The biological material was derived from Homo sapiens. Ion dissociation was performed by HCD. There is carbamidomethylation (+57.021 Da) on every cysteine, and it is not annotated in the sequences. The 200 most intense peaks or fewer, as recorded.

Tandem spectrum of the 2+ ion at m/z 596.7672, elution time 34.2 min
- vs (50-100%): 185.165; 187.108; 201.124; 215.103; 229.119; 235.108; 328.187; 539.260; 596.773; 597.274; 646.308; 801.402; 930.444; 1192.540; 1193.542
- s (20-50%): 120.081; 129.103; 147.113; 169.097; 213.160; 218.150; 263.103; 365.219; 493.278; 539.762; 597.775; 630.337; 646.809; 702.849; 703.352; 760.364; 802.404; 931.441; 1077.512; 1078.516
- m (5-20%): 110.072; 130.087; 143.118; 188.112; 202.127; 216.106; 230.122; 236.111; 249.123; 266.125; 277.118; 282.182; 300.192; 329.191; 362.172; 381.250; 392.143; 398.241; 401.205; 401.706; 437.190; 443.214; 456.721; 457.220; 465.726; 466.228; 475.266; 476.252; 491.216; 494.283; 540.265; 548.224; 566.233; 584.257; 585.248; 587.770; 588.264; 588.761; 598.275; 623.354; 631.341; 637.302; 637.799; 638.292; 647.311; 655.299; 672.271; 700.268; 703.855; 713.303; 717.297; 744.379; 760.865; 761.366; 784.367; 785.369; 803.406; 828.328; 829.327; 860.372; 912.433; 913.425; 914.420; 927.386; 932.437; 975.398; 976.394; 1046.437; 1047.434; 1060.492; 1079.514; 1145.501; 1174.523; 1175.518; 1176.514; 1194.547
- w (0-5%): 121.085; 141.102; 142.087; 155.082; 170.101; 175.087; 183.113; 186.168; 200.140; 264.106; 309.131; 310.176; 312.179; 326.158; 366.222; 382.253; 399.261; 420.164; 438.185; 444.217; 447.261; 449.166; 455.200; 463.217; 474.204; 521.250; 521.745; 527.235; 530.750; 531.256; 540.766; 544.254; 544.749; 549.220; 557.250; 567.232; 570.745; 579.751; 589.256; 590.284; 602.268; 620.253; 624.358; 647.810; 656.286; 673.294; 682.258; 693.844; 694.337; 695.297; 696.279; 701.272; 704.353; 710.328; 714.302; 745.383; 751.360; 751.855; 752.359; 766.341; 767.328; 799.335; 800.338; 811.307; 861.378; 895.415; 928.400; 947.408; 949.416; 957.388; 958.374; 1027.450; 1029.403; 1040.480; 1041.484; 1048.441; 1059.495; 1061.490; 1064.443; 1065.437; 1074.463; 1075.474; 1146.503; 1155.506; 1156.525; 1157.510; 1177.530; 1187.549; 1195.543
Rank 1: DFEGNHQFAK - 90%
Calculated monoisotopic mass: 1191.5309 Da | Precursor error: -9.2 ppm | Share of listed intensity explained: 57% | Cleavages seen: 9 of 9 | Protein: Ficolin-1 (FCN1, O00602) | Protein positions: 210-219 | Taxon: Homo sapiens | Neutral mass: 1191.520 Da
Fragment matches:
ion	m/z
parent++	596.773
y7	801.402
parent	1192.540
y2-NH3	201.124
y8	930.444
a2	235.108
y9++	539.260
parent++ isotope	597.274
parent isotope	1193.542
y9	1077.512
imm. F	120.081
y7 isotope	802.404
y8 isotope	931.441
y9++ isotope	539.762
y1	147.113
y5	630.337
y4	493.278
y2	218.150
b2	263.103
y1-H2O	129.103
y3	365.219
y9 isotope	1078.516
parent++ 2nd isotope	597.775
b7	828.328
y8-H2O	912.433
b9	1046.437
y1-NH3	130.087
parent 2nd isotope	1194.547
y8-NH3	913.425
y8-H2O++	456.721
b8	975.398
y8++	465.726
parent-NH3++	588.264
y7++	401.205
y6	744.379
y4-NH3	476.252
y9++ 2nd isotope	540.265
b6	700.268
int GNHQ	437.190
b3	392.143
b9 isotope	1047.434
y8 2nd isotope	932.437
int FE	277.118
y4-H2O	475.266
y5 isotope	631.341
y7 2nd isotope	803.406
parent-NH3++ isotope	588.761
a2 isotope	236.111
int FE-CO	249.123
b7 isotope	829.327
y8++ isotope	466.228
parent-H2O++	587.770
y8-H2O++ isotope	457.220
y9 2nd isotope	1079.514
int HQ	266.125
y2-NH3 isotope	202.127
a6	672.271
y7++ isotope	401.706
y9-NH3	1060.492
parent++ 3rd isotope	598.275
b8 isotope	976.394
y4 isotope	494.283
imm. H	110.072
y6 isotope	745.383
y9-NH3++	530.750
y3 isotope	366.222
y2-H2O	200.140
b7-NH3	811.307
b9-NH3	1029.403
b6 isotope	701.272
parent 3rd isotope	1195.543
y9-NH3++ isotope	531.256
b9 2nd isotope	1048.441
b2 isotope	264.106
b8-NH3	958.374
a7	800.338
imm. F isotope	121.085
a8	947.408
y9++ 3rd isotope	540.766
y9-H2O	1059.495
int GNH	309.131
b6-H2O	682.258
int NHQF	527.235
y9-NH3 isotope	1061.490
b8-H2O	957.388
b4	449.166